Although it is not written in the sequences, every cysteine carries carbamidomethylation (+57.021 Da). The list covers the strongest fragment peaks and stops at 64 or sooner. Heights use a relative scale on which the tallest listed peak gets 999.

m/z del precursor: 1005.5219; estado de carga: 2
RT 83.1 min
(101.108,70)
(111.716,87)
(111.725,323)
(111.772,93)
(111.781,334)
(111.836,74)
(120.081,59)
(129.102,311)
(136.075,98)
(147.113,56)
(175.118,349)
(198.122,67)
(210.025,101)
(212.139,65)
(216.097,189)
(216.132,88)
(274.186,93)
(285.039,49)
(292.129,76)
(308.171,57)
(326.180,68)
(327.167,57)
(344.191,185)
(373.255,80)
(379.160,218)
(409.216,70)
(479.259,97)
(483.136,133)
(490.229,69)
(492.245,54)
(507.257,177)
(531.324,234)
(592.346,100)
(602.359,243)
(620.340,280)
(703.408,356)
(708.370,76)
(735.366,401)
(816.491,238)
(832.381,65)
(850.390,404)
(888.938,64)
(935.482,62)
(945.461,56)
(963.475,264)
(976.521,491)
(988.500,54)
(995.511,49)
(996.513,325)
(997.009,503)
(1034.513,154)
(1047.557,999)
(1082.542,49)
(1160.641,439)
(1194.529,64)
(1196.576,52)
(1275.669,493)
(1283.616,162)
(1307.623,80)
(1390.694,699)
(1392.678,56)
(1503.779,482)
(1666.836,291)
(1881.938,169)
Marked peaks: y1 +R at 175.12; y2 +V at 274.19; y3 +V at 373.26; y5 +GT at 531.32; y6 +A at 602.36; y7 +T at 703.41; y8 +L at 816.49; y9 +C at 976.52; y10 +A at 1047.56; y11 +I at 1160.64; y12 +D at 1275.67; y13 +D at 1390.69; y14 +L at 1503.78; y15 +Y at 1666.84; y17 +SQ at 1881.94; b2 +KS at 216.13; b3 +Q at 344.19; b4 +Y at 507.26; b5 +L at 620.34; b6 +D at 735.37; b7 +D at 850.39; b8 +I at 963.48; b9 +A at 1034.51; b11 +CL at 1307.62; b2-H2O at 198.12; b3-H2O at 326.18; b3-NH3 at 327.17; b4-NH3 at 490.23; b7-H2O at 832.38; b8-H2O at 945.46; a1 at 101.11; a4 at 479.26; a5 at 592.35; a8 at 935.48; p-H2O++ at 996.51; p-NH3++ at 997.01; int. SQ at 216.10; int. QY at 292.13; int. SQY at 379.16; int. SQYL at 492.25; imm(Y) at 136.08
Putative IDs: {"KSQYLDDIACLTAGTVVR": "99%"}
Calculated mass: 2009.0252 Da
Matched intensity: 80%
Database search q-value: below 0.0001
Measured neutral mass: 2009.029 Da

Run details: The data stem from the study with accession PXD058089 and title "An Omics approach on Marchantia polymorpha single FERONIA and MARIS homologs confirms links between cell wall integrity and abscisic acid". Source organism: Marchantia polymorpha. Conditions of this sample: run type: fraction series; material: thallus with rhizoids; pooled conditions: Tak-1, Tak-2, Mpfer-1, Mpmri-1; extract: strong cation exchange fractionation; fraction: SCX fraction 8. The protease here was trypsin. Fragmentation was carried out by HCD, with Q Exactive Plus as the instrument.